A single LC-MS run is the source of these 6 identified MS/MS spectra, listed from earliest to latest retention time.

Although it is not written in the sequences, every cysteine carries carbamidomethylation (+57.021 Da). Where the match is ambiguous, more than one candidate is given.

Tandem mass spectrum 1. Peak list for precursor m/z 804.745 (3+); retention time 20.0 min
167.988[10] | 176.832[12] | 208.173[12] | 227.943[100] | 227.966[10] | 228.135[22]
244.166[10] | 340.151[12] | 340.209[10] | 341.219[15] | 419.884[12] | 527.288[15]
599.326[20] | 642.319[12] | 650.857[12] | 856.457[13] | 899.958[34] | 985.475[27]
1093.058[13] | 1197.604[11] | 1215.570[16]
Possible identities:
1. LNEEKPKETKTEETLDEGPPK (prob. 0.90)
Neutral mass: 2411.213 Da
Fragment annotation: [(228.135, "b2"), (244.166, "y2"), (340.151, "b3-NH3"), (341.219, "y3"), (527.288, "y5"), (599.326, "b10²⁺"), (642.319, "y6"), (856.457, "y8"), (899.958, "y16²⁺"), (985.475, "y9"), (1093.058, "y19²⁺"), (1215.570, "y11")]

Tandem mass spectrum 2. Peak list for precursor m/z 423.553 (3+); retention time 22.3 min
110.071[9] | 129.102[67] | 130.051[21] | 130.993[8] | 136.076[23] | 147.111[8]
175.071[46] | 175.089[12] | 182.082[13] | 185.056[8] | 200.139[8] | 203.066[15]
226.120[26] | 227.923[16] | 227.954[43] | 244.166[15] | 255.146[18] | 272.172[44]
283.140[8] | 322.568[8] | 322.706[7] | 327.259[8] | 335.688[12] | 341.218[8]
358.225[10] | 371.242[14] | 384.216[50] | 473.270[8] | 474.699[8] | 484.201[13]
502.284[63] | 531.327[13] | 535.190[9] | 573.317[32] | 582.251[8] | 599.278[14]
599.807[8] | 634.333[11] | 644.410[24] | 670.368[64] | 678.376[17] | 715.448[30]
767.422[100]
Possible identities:
1. DSGNKPPAMVPR (prob. 0.99)
Neutral mass: 1267.637 Da
Fragment annotation: [(175.071, "a2"), (185.056, "b2-H2O"), (203.066, "b2"), (255.146, "y2-NH3"), (272.172, "y2"), (335.688, "y6²⁺"), (371.242, "y3"), (384.216, "y7²⁺"), (502.284, "y4"), (573.317, "y5"), (582.251, "b6-NH3"), (599.278, "b6"), (670.368, "y6"), (767.422, "y7")]

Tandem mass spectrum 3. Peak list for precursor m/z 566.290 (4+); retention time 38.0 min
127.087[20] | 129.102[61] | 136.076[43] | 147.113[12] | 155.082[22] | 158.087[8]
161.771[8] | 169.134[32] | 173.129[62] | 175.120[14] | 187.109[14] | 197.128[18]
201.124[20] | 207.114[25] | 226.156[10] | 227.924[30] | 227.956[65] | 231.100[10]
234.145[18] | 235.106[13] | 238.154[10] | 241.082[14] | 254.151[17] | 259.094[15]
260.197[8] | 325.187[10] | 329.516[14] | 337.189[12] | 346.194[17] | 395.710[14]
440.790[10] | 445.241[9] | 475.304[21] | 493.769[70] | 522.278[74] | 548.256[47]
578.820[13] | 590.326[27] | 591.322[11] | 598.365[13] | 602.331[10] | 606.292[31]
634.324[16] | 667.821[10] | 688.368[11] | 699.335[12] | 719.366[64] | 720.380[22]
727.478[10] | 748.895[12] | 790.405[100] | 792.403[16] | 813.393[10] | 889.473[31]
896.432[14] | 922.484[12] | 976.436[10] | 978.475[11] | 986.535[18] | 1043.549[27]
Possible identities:
1. AYKNELEEELGPVAEDTKAR (prob. 0.99)
Neutral mass: 2261.131 Da
Fragment annotation: [(127.087, "internal GP-CO"), (136.076, "imm Y"), (155.082, "internal GP"), (169.134, "internal PV-CO"), (175.120, "y1"), (197.128, "internal PV"), (207.114, "a2"), (231.100, "internal EE-CO"), (235.106, "b2"), (238.154, "y4²⁺"), (241.082, "internal EE-H2O"), (254.151, "internal GPV"), (259.094, "internal EE"), (325.187, "internal GPVA"), (329.516, "y9³⁺"), (395.710, "y7²⁺"), (445.241, "y8²⁺"), (475.304, "y4"), (493.769, "y9²⁺"), (522.278, "y10²⁺"), (578.820, "y11²⁺"), (590.326, "y5"), (606.292, "b5"), (719.366, "b6"), (790.405, "y7"), (889.473, "y8"), (986.535, "y9"), (1043.549, "y10")]

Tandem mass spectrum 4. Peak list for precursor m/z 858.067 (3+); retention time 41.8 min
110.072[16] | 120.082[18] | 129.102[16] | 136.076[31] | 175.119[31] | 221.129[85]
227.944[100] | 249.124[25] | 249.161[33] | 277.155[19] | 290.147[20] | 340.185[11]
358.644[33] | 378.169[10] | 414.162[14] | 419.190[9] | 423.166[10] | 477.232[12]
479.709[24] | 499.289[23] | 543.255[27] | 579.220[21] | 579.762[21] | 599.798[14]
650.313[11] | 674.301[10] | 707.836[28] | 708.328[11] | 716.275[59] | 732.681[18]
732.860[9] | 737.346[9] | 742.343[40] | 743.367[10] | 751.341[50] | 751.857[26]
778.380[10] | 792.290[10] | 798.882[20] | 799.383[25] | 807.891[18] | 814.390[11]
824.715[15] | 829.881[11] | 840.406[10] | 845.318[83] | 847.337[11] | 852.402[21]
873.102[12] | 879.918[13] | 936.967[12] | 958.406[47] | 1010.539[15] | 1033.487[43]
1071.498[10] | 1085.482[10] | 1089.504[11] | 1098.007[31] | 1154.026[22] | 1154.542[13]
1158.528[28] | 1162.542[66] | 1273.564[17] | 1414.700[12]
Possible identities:
1. TFEEGHIRDITDSLIEHCEDR (prob. 0.99)
Neutral mass: 2571.179 Da
Fragment annotation: [(110.072, "imm H"), (120.082, "imm F"), (175.119, "y1"), (221.129, "a2"), (249.124, "b2"), (290.147, "y2"), (358.644, "y5²⁺"), (378.169, "b3"), (414.162, "y6-H2O²⁺"), (419.190, "y3"), (423.166, "y6²⁺"), (477.232, "b8-NH3²⁺"), (479.709, "y7²⁺"), (543.255, "b9²⁺"), (579.220, "y4"), (579.762, "y9²⁺"), (599.798, "b10²⁺"), (650.313, "b11²⁺"), (707.836, "b12²⁺"), (716.275, "y5"), (742.343, "b13-H2O²⁺"), (751.341, "b13²⁺"), (798.882, "b14-H2O²⁺"), (799.383, "b14-NH3²⁺"), (807.891, "b14²⁺"), (845.318, "y6"), (852.402, "parent-NH3³⁺"), (879.918, "y14²⁺"), (958.406, "y7"), (1033.487, "y17²⁺"), (1071.498, "y8"), (1085.482, "b9"), (1089.504, "y18-NH3²⁺"), (1098.007, "y18²⁺"), (1154.026, "y19-NH3²⁺"), (1158.528, "y9"), (1162.542, "y19²⁺"), (1273.564, "y10")]

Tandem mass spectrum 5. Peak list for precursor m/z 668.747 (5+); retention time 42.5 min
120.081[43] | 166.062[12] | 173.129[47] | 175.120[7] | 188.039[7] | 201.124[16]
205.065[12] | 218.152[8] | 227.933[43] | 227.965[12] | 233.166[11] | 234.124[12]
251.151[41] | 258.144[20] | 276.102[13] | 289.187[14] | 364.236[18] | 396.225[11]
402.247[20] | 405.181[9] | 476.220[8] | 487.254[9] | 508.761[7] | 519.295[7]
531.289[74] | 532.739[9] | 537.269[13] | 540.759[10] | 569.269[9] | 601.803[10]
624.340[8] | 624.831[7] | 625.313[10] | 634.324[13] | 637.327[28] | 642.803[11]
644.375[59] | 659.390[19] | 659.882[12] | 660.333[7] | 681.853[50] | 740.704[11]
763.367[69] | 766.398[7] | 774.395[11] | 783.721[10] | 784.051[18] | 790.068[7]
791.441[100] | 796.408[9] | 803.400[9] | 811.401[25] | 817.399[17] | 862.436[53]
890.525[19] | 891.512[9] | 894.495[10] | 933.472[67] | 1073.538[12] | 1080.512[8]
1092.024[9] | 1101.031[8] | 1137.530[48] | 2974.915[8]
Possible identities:
1. IHLM[+15.9949]AGRVPQGADPAAVRSEM[+15.9949]ETVFLENLR (prob. 0.99)
Neutral mass: 3338.699 Da
Fragment annotation: [(120.081, "imm F"), (175.120, "y1"), (251.151, "b2"), (276.102, "internal M[+15.9949]AG"), (364.236, "b3"), (396.225, "y6²⁺"), (402.247, "y3"), (487.254, "b14³⁺"), (531.289, "y4"), (624.340, "b12²⁺"), (625.313, "y10-H2O²⁺"), (634.324, "y10²⁺"), (644.375, "y5"), (681.853, "b13²⁺"), (740.704, "b21³⁺"), (783.721, "b22³⁺"), (784.051, "b22³⁺ iso1"), (791.441, "y6"), (811.401, "y13-H2O²⁺"), (817.399, "b23³⁺"), (894.495, "b8"), (1073.538, "y19-H2O²⁺")]
Probable co-eluting peptide: SLGM[+15.9949]AVEDMVAAK, charge 2, m/z 669.33; its peaks: b2 201.124, y2 218.152, b3 258.144, y3 289.187, b4 405.181, b5 476.220, y5 519.295, y7 763.367, y8 862.436, y9 933.472, y10 1080.512, y11 1137.530

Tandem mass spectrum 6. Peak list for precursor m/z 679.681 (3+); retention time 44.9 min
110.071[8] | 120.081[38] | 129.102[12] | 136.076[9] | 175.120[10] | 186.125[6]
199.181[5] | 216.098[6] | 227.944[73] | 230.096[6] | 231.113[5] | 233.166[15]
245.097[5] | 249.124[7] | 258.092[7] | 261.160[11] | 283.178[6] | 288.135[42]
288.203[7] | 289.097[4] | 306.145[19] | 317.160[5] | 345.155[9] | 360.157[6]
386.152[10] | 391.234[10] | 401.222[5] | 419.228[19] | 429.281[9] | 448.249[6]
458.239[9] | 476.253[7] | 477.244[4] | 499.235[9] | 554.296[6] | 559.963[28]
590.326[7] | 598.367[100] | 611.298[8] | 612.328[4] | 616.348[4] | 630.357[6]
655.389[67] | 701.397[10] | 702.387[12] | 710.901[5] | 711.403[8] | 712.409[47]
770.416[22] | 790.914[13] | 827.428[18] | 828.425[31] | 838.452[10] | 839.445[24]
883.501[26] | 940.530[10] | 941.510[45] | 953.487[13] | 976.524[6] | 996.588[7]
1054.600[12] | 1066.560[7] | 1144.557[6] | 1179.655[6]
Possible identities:
1. [-17.0265]-QFTPCQLLLDHANSPGKK (prob. 0.99)
Neutral mass: 2036.021 Da
Fragment annotation: [(110.071, "imm H"), (120.081, "imm F"), (129.102, "y1-H2O"), (231.113, "a2"), (360.157, "b3"), (429.281, "y4"), (477.244, "y9²⁺"), (559.963, "y15³⁺"), (590.326, "y11²⁺"), (630.357, "y6"), (701.397, "y7"), (702.387, "y13-NH3²⁺"), (710.901, "y13²⁺"), (711.403, "y13²⁺ iso1"), (790.914, "y14²⁺"), (838.452, "y8"), (839.445, "y15²⁺"), (953.487, "y9"), (1066.560, "y10"), (1179.655, "y11")]

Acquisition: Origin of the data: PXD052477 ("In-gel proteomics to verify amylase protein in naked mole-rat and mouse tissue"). Organisms in this study: Mus musculus and Heterocephalus glaber. The digestion used trypsin. Fragmentation by HCD; spectra measured on Orbitrap Exploris 480.